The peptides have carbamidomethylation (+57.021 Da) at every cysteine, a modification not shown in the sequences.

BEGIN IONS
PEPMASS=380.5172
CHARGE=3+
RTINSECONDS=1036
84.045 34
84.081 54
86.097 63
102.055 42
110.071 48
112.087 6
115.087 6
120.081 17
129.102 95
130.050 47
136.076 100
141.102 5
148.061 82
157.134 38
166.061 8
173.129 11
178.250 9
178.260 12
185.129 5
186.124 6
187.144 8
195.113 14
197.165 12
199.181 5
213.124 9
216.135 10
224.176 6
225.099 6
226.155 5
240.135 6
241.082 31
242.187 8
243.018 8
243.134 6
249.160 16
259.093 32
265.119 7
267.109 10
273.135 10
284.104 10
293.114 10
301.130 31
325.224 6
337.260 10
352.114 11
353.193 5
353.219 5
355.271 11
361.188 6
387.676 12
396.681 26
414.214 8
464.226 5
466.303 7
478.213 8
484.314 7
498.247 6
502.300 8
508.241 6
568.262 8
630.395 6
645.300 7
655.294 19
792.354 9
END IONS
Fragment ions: 148.061 = y1 +E; 568.262 = y4 +KYE; 655.294 = y5 +S; 792.354 = y6 +H; 396.681 = y6++; 478.213 = y7++ +Y; 185.129 = b2 +AL; 130.050 = y1-H2O; 259.093 = y2-H2O; 387.676 = y6-H2O++; 157.134 = a2; 216.135 = int(SK); 225.099 = int(HS); 265.119 = int(YE-CO); 273.135 = int(YH-CO); 293.114 = int(YE); 301.130 = int(YH); 353.193 = int(HSK); 414.214 = int(LYH); 508.241 = int(SKYE); 84.045 = imm. E-H2O; 84.081 = imm. K-NH3; 86.097 = imm. L/I; 102.055 = imm. E; 110.071 = imm. H; 136.076 = imm. Y
ID: ALYHSKYEE (almost certain)
Mods: none
Monoisotopic mass: 1138.5295 Da
Precursor error: +0.2 ppm
Bonds covered: 5 of 8
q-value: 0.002
Protein match: Keratin, type II cytoskeletal 2 epidermal (KRT2, P35908)
Position in protein: 369-377
Species: Homo sapiens
Neutral mass: 1138.530 Da
Stretches of unproven order: A1-L2, K6-E8

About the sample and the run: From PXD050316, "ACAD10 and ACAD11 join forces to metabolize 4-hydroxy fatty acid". Biological source: Homo sapiens. Conditions of this sample: material: cell lysate affinity pull-down; extract: anti-HA pull-down. Cleavage enzyme: Glu-C. Measured on Orbitrap Fusion Lumos (HCD).